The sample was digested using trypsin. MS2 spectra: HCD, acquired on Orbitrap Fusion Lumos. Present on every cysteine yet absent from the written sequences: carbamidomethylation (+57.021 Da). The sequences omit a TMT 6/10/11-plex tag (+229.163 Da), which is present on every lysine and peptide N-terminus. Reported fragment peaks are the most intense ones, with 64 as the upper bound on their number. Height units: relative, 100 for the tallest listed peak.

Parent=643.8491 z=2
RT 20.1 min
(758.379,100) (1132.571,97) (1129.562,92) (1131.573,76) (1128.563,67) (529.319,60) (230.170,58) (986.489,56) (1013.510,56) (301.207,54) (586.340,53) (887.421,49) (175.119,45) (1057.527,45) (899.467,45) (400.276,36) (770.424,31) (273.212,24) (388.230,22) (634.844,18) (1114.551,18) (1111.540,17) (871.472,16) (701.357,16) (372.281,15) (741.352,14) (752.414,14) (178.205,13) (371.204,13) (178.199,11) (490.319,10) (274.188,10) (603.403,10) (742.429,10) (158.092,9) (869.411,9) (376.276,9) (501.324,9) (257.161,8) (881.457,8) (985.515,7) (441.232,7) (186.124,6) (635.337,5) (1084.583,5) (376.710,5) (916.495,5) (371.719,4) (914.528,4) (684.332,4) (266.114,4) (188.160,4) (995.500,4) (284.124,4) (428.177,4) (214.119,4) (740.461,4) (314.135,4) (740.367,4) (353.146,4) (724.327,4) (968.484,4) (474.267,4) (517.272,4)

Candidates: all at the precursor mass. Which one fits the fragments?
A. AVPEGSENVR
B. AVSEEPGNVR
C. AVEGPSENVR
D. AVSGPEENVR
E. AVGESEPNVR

Selected: C, AVEGPSENVR. Matches among the b and y ions: 11 for A, 9 for B, 15 for C, 11 for D and 11 for E.

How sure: 99%
Marked peaks:
158.092  y_1-NH3
175.119  y_1
186.124  NV-CO internal
214.119  NV internal
230.170  intact tag
257.161  y_2-NH3
266.114  EGP-H2O internal
273.212  a_1
274.188  y_2
284.124  EGP internal
301.207  b_1
314.135  PSE internal
371.204  y_3-NH3
372.281  a_2
388.230  y_3
400.276  b_2
428.177  PSEN internal
501.324  a_3
517.272  y_4
529.319  b_3
586.340  b_4
634.844  parent-H2O++
635.337  parent-NH3++
684.332  y_6-NH3
701.357  y_6
740.367  y_7-H2O
741.352  y_7-NH3
742.429  a_6
752.414  b_6-H2O
758.379  y_7
770.424  b_6
869.411  y_8-H2O
871.472  a_7
881.457  b_7-H2O
887.421  y_8
899.467  b_7
968.484  y_9-H2O
985.515  a_8
986.489  y_9
995.500  b_8-H2O
1013.510  b_8